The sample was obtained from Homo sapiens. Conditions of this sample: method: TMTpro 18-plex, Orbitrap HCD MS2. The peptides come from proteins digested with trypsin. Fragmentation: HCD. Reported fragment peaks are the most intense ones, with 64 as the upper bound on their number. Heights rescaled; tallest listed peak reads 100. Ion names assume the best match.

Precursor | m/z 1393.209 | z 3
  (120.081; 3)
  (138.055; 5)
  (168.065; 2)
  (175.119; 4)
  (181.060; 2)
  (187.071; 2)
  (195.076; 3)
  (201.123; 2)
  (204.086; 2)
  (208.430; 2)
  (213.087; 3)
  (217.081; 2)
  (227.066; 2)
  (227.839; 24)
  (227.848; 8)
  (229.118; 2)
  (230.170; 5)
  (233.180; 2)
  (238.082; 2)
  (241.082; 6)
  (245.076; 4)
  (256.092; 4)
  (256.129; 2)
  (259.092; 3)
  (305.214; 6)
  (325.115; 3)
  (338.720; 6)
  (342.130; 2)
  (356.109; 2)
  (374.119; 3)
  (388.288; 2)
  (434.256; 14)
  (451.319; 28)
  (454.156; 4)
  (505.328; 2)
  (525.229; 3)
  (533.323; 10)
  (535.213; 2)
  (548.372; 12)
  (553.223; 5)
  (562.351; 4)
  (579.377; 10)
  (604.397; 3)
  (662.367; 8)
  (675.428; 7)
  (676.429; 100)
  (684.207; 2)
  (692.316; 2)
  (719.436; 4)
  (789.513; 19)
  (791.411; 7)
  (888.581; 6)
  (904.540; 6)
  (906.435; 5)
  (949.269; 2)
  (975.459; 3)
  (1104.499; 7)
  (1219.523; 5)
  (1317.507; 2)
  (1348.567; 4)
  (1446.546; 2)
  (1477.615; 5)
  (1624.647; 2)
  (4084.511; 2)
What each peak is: 676.429 y3, 451.319 y1, 789.513 y4, 434.256 b1, 579.377 y2, 533.323 b2, 662.367 b3, 791.411 b4, 1104.499 b7-H3PO4, 888.581 y5, 338.720 y3++, 241.082 internal EE-H2O, 305.214 intact tag, 1219.523 b8-H3PO4, 1477.615 b10-H3PO4, 906.435 b5, 245.076 internal ED, 562.351 y2-NH3, 1348.567 b9-H3PO4, 259.092 internal EE, 975.459 b6-H3PO4, 374.119 internal EED, 229.118 internal VE, 505.328 a2, 227.066 internal ED-H2O, 1446.546 b9, 217.081 internal ED-CO, 187.071 internal GE, 1317.507 b8, 201.123 internal VE-CO, 1624.647 b11-H3PO4, 356.109 internal EED-H2O
Best candidate: [TMTpro]-EVEEDS[Phospho]EDEEM[Oxidation]S[Phospho]EDEEDDS[Phospho]SGEEVVIPQK[TMTpro]
How sure: 35%
Other candidates: [TMTpro]-EVEEDS[Phospho]EDEEM[Oxidation]SEDEEDDS[Phospho]S[Phospho]GEEVVIPQK[TMTpro] (confidence 30%); [TMTpro]-EVEEDS[Phospho]EDEEM[Oxidation]S[Phospho]EDEEDDSS[Phospho]GEEVVIPQK[TMTpro] (confidence 30%)
Source protein: Nucleolin (NCL, P19338); Residues: 23-51; Taxon: Homo sapiens